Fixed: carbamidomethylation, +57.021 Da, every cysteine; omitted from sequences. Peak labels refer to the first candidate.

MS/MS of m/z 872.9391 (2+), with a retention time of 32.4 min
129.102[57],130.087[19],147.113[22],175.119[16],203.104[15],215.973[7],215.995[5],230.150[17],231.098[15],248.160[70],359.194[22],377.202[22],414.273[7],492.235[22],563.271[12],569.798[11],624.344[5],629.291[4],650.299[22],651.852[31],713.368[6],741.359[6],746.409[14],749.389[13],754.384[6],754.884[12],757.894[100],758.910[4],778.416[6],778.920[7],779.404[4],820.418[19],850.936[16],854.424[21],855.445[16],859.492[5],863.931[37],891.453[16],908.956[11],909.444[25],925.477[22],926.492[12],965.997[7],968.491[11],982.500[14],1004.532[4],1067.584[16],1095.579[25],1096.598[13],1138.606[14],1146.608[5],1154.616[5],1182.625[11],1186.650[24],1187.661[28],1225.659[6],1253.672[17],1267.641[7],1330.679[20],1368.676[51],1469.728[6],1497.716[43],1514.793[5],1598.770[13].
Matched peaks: 129.102 y1-H2O | 130.087 y1-NH3 | 147.113 y1 | 203.104 a2 | 230.150 y2-H2O | 231.098 b2 | 248.160 y2 | 359.194 y3-H2O | 377.202 y3 | 492.235 y4 | 563.271 y5 | 650.299 y6 | 651.852 y13^2 | 741.359 b7 | 749.389 y15-NH3^2 | 757.894 y15^2 | 820.418 y8 | 854.424 b8 | 863.931 precursor-H2O^2 | 891.453 y9 | 925.477 b9 | 982.500 b10 | 1004.532 y10 | 1067.584 a11 | 1095.579 b11 | 1146.608 y12 | 1154.616 a12 | 1182.625 b12 | 1225.659 a13 | 1253.672 b13 | 1368.676 b14 | 1469.728 a15 | 1497.716 b15 | 1514.793 y15 | 1598.770 b16
Proposed peptides:
1) TEPDRAALAGLSADETK [confident, 99%]
Modified residues: none
Calculated mass: 1743.8639 Da
Precursor mass error: -0.1 ppm
Intensity explained: 72%
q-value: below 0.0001
Observed mass: 1743.864 Da
Order not fixed by the main ion series: T1-E2, P3-D4

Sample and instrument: Origin (species): Frankia alni ACN14a. Recorded for this sample: strain: ACN14a. Enzyme: trypsin. Instrument: Q Exactive.